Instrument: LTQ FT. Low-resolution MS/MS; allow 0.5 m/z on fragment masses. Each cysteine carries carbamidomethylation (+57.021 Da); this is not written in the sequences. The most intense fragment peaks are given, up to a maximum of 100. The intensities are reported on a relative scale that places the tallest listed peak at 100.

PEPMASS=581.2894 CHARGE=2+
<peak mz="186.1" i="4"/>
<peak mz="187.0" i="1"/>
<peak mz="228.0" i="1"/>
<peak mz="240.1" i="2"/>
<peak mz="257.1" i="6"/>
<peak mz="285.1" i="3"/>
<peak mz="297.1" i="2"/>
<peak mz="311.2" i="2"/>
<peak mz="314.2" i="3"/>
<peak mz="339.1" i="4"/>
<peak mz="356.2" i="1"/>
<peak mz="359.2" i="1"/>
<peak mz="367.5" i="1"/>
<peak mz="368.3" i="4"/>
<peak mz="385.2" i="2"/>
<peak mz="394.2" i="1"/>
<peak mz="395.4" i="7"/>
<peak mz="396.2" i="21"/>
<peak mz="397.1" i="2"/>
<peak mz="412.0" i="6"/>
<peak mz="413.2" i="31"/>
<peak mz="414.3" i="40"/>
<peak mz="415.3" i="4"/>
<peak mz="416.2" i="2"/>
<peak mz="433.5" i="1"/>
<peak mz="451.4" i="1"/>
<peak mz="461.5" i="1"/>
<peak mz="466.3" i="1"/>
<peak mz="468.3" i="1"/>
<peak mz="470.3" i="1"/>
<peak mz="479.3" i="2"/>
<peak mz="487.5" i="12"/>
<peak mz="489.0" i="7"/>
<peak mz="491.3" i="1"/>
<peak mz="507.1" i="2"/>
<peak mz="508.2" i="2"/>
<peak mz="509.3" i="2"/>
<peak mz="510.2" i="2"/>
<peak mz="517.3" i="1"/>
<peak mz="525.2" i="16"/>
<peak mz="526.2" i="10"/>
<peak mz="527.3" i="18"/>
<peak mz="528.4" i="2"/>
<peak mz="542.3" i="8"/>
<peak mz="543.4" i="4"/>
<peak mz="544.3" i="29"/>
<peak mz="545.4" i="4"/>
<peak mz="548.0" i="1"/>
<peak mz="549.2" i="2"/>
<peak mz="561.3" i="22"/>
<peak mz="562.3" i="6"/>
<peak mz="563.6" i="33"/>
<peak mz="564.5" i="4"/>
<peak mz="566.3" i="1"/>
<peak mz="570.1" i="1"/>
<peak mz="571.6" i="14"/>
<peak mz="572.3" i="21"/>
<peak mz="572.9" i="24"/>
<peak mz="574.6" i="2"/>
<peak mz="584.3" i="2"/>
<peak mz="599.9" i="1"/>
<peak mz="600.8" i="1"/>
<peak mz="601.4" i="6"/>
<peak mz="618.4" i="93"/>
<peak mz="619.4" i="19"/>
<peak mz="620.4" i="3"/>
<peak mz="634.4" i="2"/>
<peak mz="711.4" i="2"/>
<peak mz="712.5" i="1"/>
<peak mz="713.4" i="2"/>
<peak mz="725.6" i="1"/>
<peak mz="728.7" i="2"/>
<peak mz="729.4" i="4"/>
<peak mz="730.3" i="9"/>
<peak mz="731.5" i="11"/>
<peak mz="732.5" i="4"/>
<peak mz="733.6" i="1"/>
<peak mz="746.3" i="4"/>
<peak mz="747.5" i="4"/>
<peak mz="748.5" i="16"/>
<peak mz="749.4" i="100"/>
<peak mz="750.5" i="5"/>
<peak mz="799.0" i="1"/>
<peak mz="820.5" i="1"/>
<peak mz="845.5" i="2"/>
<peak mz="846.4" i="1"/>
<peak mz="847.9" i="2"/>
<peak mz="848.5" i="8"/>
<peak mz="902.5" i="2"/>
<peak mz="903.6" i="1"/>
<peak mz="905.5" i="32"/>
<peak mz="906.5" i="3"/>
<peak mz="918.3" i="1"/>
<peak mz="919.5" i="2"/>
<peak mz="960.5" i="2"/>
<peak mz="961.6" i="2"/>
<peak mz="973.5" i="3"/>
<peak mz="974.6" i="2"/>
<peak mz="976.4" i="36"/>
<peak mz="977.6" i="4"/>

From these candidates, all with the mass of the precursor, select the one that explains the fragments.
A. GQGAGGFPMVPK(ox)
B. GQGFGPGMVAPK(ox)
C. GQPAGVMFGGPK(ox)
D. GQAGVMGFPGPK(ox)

D
For the b and y ions, the match counts are 10 for A, 10 for B, 6 for C and 17 for D.

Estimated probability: 0.99
Ion assignments:
186.1: b2+
257.1: b3+
314.2: b4+
385.2: a5+
395.4: b5-H2O+
396.2: b5-NH3+ or y4-H2O+
413.2: b5+
414.3: y4+
415.3: y4+ M+1
527.3: b6-NH3+
528.4: b6-NH3+ M+1
544.3: b6+
545.4: b6+ M+1
561.3: y5+
562.3: y5+ M+1
572.3: precursor-H2O++
618.4: y6+
619.4: y6+ M+1
730.3: b8-H2O+
731.5: b8-NH3+ or y7-H2O+
748.5: b8+
749.4: y7+
750.5: y7+ M+1
848.5: y8+
905.5: y9+
906.5: y9+ M+1
976.4: y10+
977.6: y10+ M+1